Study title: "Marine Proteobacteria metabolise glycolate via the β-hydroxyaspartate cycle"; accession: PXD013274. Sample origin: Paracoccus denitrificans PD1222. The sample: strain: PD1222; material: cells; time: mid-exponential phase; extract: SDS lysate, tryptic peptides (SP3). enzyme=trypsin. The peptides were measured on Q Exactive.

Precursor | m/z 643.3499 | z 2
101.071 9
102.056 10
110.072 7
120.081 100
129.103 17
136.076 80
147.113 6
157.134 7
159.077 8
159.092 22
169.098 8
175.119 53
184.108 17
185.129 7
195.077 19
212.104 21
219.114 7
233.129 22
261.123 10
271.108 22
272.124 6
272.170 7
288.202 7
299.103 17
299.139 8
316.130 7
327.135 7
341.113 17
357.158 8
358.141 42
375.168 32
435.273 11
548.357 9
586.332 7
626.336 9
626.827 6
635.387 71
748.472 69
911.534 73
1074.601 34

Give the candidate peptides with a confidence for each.
* NPYYLSLFLR 99%

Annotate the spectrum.
Imm-F at 120.08; Imm-Y at 136.08; y7 at 911.53; y5 at 635.39; y6 at 748.47; y1 at 175.12; b3-NH3 at 358.14; y8 at 1074.60; b3 at 375.17; int(PY-CO) at 233.13; b2 at 212.10; b2-NH3 at 195.08; a2 at 184.11; y3 at 435.27; int(PY) at 261.12; y4 at 548.36; int(YY-CO) at 299.14; b3-H2O at 357.16; y9++ at 586.33; int(YY) at 327.14; y2 at 288.20

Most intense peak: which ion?
The ion at m/z 120.081 is Imm-F, corresponding to the immonium ion of phenylalanine.

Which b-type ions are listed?
b2 and b3.

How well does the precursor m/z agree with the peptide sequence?
m/z (calc) = 643.3506; error = -1.1 ppm.